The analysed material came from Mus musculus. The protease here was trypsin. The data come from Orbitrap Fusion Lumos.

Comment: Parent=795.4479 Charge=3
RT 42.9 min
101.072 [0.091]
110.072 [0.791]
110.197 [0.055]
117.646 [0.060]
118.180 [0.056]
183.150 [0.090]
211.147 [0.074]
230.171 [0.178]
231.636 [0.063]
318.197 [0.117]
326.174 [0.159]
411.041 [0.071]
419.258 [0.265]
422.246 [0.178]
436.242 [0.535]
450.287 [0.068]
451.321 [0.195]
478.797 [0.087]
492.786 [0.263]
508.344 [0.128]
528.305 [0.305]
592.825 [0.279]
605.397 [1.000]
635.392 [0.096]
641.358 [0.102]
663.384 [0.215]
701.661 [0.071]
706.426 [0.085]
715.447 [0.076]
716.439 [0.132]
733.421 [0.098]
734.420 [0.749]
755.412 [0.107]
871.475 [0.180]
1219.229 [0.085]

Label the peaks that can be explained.
451.321 y1 +K[TMTpro]
508.344 y2 +G
605.397 y3 +P
419.258 b1 +[TMTpro]-N
663.384 b3 +PF
734.420 b4 +A
871.475 b5 +H
436.242 b5^2
492.786 b6^2 +L
528.305 b7^2 +A
592.825 b8^2 +E
641.358 b9^2 +P
755.412 b11^2 +LD
715.447 y4-18
635.392 a3
706.426 a4
183.150 PL-28 internal
211.147 PL internal
326.174 PLD internal
101.072 immonium Q
110.072 immonium H

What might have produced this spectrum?
[TMTpro]-NPFAHLAEPLDAAQPGK[TMTpro] (prob. 99%)

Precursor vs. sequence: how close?
We calculate m/z 795.4455, so the error is +3.1 ppm.